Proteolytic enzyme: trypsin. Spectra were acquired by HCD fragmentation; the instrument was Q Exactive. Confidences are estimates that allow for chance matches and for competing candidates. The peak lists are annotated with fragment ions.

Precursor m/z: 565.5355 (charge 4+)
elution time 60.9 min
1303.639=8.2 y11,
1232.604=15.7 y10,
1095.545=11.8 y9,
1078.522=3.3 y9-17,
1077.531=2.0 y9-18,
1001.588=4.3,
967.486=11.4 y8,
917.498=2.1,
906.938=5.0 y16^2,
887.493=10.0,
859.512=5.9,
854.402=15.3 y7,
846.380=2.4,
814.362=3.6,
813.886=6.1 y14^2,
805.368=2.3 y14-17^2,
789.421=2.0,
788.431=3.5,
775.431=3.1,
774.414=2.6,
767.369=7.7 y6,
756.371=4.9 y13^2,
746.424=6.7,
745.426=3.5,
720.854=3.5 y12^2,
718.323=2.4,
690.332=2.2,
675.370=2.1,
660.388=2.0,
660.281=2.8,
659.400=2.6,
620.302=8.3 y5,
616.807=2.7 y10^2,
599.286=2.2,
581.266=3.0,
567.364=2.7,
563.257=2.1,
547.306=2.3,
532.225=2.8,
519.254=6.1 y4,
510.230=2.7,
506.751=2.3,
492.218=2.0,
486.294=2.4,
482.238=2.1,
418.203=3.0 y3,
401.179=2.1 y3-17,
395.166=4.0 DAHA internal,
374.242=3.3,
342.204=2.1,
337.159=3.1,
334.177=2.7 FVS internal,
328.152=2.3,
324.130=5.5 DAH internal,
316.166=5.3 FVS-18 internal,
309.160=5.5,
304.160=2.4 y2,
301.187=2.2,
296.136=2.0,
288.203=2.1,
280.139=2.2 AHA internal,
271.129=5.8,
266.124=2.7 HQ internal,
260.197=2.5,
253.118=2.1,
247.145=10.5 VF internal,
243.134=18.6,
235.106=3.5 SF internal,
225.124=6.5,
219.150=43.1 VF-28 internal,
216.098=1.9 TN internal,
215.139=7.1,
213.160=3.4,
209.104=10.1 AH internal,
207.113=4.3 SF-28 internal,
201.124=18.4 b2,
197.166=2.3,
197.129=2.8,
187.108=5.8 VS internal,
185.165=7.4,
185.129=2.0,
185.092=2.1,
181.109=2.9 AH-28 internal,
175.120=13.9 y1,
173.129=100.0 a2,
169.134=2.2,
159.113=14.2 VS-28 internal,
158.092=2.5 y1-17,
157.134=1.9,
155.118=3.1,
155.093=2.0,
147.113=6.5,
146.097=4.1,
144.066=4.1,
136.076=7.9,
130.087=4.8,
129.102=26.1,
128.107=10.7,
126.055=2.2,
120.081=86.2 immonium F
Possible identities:
1) TVFVSVDAHAHQLSFTTNER (very strong)
Chemical formula: C99H151N29O32; Precursor error: +2.2 ppm; Residues the ladder does not order: T1-V2, F3-V4, S5-V6